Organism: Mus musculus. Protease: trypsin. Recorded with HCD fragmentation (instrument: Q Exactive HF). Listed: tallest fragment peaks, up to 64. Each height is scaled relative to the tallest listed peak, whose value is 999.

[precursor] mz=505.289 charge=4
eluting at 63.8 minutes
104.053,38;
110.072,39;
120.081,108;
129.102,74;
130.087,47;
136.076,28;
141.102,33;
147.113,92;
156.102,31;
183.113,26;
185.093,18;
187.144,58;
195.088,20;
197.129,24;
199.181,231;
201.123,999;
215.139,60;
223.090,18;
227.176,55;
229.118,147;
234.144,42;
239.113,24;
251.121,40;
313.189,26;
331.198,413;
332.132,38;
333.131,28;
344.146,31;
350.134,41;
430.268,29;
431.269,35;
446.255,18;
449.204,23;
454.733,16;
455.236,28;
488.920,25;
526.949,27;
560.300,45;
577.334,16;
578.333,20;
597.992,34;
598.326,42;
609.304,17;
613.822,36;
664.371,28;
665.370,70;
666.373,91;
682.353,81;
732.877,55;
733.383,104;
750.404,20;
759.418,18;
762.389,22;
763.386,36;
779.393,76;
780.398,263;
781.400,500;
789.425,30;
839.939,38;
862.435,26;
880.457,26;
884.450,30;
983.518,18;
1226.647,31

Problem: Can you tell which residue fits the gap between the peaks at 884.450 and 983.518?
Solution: Observed 99.068, residue mass 99.068, matched to valine (V).

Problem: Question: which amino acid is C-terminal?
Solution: That is lysine (K).

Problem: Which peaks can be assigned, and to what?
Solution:
  147.113 y1
  884.450 y7
  983.518 y8
  1226.647 y11
  613.822 y11++
  682.353 y12++
  455.236 y12+++
  732.877 y13++
  488.920 y13+++
  789.425 y14++
  839.939 y15++
  560.300 y15+++
  597.992 y16+++
  227.176 b2
  129.102 y1-H2O
  130.087 y1-NH3
  780.398 y6-NH3
  199.181 a2
  110.072 imm H
  136.076 imm Y
  598.326 y16+++ M+1

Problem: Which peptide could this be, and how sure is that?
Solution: LILTLTHGSVVSTRTYEK (99%)
Likely co-fragmented peptide: DIDSFVPSK [z=2] - b2 229.118, y2 234.144, y3 331.198, b3 344.146, y4 430.268, y5 577.334, y6 664.371, y7 779.393